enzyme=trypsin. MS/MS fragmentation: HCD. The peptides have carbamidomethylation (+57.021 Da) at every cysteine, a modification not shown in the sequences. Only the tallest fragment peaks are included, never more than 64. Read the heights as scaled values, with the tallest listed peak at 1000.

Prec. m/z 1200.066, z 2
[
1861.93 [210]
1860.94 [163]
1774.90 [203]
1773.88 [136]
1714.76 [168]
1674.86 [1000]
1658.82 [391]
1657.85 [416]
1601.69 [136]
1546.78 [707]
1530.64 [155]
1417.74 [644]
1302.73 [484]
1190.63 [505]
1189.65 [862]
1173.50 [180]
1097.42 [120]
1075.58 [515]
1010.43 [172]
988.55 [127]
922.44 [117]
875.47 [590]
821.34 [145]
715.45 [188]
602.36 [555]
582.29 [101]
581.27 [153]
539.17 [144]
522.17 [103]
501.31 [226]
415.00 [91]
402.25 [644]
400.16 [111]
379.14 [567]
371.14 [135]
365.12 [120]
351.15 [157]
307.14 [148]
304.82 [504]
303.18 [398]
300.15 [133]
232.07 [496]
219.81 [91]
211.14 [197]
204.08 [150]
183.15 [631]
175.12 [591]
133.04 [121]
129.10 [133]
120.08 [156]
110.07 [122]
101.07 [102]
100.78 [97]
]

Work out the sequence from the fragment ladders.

With m/z 1200.066 and charge 2+, the precursor has a neutral mass of 2398.117 Da.

The y-ion series, read from the C-terminus, with a start of 19.018 (water plus a proton):
y1 175.12: +156.10 = R
y2 303.18: +128.06 = Q
y3 402.25: +99.07 = V
y4 501.31: +99.06 = V
y5 602.36: +101.05 = T
y6 715.45: +113.09 = L/I
y7 875.47: +160.02 = C(+57.02)
y8 988.55: +113.08 = L/I
y9 1075.58: +87.03 = S
y? 1417.74: +342.16 = an unassigned stretch
y? 1546.78: +129.04 = E
y? 1674.86: +128.08 = Q
Difference between MH+ and the last y ion: 724.26 = an unassigned stretch

b ladder, read from the N-terminal end, beginning with a proton (1.007):
b2 232.07: +231.06 = perhaps A + C(+57.02) (order unknown)
b3 379.14: +147.07 = F
b4 539.17: +160.03 = C(+57.02)
b? 1097.42: +558.25 = an unassigned stretch

The complement of y 1674.86 lies 186.10 from b 539.17: perhaps S + V (order unknown)
The complement of y 1417.74 lies 115.03 from b 1097.42: D
The complement of y 1075.58 lies 227.13 from b 1097.42: perhaps A + R, or L/I + N, or Q + V (order unknown)

Together the steps give (231.06 Da)FC(186.10 Da)QED(227.13 Da)SLCLTVVQR, with each open stretch written as its mass. L = Leu or Ile.

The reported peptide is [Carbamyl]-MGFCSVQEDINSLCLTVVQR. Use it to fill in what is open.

The gap of 231.06 is [Carbamyl]-MG, calculated 231.068.
The gap of 186.10 is SV, calculated 186.100.
The gap of 227.13 is IN, calculated 227.127.
The whole peptide comes to 2398.108 Da, against 2398.117 measured.

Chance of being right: 0.99
What each peak is: 1674.86 (y14); 1189.65 (y10); 1546.78 (y13); 402.25 (y3); 1417.74 (y12); 175.12 (y1); 875.47 (y7); 379.14 (b3); 602.36 (y5); 1075.58 (y9); 232.07 (b2); 1302.73 (y11); 1657.85 (y14-17); 303.18 (y2); 501.31 (y4); 1861.93 (y16 M+1); 715.45 (y6); 1860.94 (y16); 351.15 (a3); 120.08 (imm F); 204.08 (a2); 539.17 (b4); 988.55 (y8); 133.04 (imm C(cam)); 1097.42 (b9); 101.07 (imm Q)